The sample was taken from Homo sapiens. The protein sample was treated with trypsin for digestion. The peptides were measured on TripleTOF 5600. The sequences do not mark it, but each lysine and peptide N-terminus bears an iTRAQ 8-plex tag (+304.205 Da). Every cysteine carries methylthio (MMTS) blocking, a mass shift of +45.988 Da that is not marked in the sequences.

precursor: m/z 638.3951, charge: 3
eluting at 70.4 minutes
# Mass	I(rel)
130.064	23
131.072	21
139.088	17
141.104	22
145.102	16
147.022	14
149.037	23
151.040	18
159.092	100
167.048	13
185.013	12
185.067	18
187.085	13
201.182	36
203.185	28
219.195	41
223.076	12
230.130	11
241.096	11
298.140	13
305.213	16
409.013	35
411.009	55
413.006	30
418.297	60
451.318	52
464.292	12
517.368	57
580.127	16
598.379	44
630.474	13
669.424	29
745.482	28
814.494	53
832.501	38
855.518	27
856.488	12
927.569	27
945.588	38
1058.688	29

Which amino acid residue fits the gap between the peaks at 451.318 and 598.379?
The gap equals 147.061 and corresponds to phenylalanine (F), which has a residue mass of 147.068.

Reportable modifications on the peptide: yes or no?
Nope.

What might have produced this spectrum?
1. LVLDSIIWAFK, 99%

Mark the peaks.
imm W: 159.09
whole tag: 305.21
b1: 418.30
y1: 451.32
b2: 517.37
y2: 598.38
y3: 669.42
b4: 745.48
b5-H2O: 814.49
b5: 832.50
y4: 855.52
b6-H2O: 927.57
b6: 945.59
b7: 1058.69

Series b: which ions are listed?
b1, b2, b4, b5, b6 and b7.

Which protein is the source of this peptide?
Exportin-1 (XPO1, O14980), residues 873 to 883.

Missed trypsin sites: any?
The peptide contains none.

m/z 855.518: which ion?
That's y4 at m/z 855.518, in other words the last 4 residues (WAFK), charge 1+.